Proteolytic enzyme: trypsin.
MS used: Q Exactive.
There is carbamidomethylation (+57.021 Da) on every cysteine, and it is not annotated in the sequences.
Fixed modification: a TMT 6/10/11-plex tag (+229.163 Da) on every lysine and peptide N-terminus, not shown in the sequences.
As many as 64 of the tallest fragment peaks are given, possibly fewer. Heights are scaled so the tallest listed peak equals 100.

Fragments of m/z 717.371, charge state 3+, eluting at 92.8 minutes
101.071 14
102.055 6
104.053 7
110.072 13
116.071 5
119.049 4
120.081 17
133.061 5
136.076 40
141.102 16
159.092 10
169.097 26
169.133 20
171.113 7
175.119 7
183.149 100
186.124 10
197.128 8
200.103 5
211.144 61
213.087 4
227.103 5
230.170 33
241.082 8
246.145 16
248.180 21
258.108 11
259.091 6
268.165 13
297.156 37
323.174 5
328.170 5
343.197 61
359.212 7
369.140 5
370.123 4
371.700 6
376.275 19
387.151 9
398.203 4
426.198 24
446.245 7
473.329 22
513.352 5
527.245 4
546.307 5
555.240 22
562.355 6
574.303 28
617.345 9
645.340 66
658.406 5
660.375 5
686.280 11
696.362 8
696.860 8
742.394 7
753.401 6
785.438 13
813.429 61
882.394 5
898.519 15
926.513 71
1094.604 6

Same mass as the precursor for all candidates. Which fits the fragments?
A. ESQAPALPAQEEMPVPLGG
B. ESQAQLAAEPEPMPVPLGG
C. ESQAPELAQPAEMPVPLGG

Pick A, ESQAPALPAQEEMPVPLGG.

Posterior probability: 0.99
Fragment matches: 133.06: y2 +GG, 246.15: y3 +L, 343.20: y4 +P, 359.21: b1 +E, 446.25: b2 +S, 574.30: b3 +Q, 645.34: b4 +A, 742.39: b5 +P, 813.43: b6 +A, 926.51: b7 +L, 1094.60: b9 +PA, 546.31: a3, 617.35: a4, 785.44: a6, 898.52: a7, 268.17: internal PLG, 297.16: internal QAP, 328.17: internal MPV, 369.14: internal QEE-H2O, 387.15: internal QEE, 426.20: internal PAQE, 555.24: internal PAQEE, 686.28: internal PAQEEM, 101.07: imm. Q, 102.06: imm. E, 104.05: imm. M, 230.17: whole tag